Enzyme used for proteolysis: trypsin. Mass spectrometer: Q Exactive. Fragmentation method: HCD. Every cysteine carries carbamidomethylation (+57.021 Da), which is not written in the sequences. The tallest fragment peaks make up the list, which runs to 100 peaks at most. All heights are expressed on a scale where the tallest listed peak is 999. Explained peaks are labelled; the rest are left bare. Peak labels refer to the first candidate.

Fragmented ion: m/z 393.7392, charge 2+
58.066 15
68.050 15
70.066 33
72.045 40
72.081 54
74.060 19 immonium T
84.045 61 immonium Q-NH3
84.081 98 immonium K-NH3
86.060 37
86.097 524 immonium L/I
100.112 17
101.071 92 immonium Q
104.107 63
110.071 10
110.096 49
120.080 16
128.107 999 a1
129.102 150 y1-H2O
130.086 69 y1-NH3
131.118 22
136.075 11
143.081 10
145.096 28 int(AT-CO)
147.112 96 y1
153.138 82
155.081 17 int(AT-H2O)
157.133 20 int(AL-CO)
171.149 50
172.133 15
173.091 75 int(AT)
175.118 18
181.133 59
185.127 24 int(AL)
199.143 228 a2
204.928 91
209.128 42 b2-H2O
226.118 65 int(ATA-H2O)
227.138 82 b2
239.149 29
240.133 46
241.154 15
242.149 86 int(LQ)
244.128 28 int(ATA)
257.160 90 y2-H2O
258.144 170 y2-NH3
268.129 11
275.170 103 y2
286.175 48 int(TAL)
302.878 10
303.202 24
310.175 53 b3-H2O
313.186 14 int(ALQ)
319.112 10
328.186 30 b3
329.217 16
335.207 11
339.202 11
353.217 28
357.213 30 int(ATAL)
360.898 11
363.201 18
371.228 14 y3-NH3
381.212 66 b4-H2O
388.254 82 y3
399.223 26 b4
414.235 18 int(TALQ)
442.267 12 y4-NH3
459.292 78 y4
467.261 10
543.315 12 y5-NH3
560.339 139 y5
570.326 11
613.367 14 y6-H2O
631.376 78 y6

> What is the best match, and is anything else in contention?
[Acetyl]-LATALQK 90%